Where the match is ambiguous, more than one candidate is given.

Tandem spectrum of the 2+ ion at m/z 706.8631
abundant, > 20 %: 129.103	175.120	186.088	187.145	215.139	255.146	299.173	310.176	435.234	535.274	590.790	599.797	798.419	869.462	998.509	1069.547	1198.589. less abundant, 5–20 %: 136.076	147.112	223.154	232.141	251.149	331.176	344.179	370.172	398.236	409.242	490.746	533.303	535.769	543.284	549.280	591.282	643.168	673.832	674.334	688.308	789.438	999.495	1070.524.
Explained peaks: y1 +R 175.120, y5 533.303, y7 +AH[Carbamidomethyl] 798.419, y8 +A 869.462, y8(2+) 435.234, y9 +E 998.509, y10 +A 1069.547, y10(2+) 535.274, y11 +E 1198.589, y11(2+) 599.797, b2 +TI 215.139, b3 +E 344.179, y9-H2O(2+) 490.746, y11-H2O(2+) 590.790, y11-NH3(2+) 591.282, a2 187.145
ID: TIEAEAAH[Carbamidomethyl]GTVTR 70%
Observed mass: 1411.712 Da

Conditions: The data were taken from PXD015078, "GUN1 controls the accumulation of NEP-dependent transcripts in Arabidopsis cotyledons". The sample under study is from Arabidopsis thaliana. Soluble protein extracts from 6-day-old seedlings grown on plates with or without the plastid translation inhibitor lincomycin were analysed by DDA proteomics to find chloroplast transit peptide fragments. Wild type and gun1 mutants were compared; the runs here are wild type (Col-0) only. Sample conditions: strain: Col-0; genotype: wild type; material: seedlings (cotyledons); treatment: none (no lincomycin); time: 6 days after sowing; extract: soluble protein fraction. Proteins were subjected to digestion with trypsin. MS/MS acquired on Q Exactive.